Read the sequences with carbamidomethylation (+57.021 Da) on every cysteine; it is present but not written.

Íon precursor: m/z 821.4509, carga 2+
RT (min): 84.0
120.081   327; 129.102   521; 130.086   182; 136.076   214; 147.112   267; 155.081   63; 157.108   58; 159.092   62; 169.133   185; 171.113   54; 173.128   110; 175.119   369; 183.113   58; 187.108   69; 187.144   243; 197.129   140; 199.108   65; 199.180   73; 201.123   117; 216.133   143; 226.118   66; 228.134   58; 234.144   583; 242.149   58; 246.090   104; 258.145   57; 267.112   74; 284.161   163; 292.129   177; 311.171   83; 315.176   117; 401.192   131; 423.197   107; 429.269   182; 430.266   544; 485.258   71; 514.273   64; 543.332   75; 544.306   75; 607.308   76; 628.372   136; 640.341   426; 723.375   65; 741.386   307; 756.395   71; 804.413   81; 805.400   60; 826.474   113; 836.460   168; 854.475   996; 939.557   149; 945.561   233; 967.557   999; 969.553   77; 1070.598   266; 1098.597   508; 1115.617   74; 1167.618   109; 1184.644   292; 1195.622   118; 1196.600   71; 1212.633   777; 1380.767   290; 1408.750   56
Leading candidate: RPISADTIIMNPVSK, 0.99
Theoretical neutral mass: 1640.8920 Da
Precursor mass error: -2.9 ppm
Cleavages seen: 8 of 14
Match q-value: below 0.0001
Neutral mass: 1640.887 Da
Fragment assignments: 129.102: y1-H2O | 130.086: y1-NH3 | 147.112: y1 | 169.133: int. PV-CO | 173.128: int. IS-CO | 183.113: int. IS-H2O | 187.108: int. VS | 197.129: int. PV | 201.123: int. IS | 216.133: y2-H2O | 234.144: y2 | 246.090: int. MN | 284.161: int. PVS | 311.171: int. NPV | 430.266: y4 | 544.306: y5 | 640.341: b6 | 723.375: b7-H2O | 741.386: b7 | 826.474: a8 | 836.460: b8-H2O | 854.475: b8 | 939.557: a9 | 967.557: b9 | 1070.598: a10 | 1098.597: b10 | 1184.644: a11 | 1195.622: b11-NH3 | 1212.633: b11 | 1380.767: a13 | 1408.750: b13

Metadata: The sample under study is from Schistosoma mansoni. The sample: material: male head; time: adult, 45 days after mouse infection; sex: male. The proteins underwent trypsin digestion.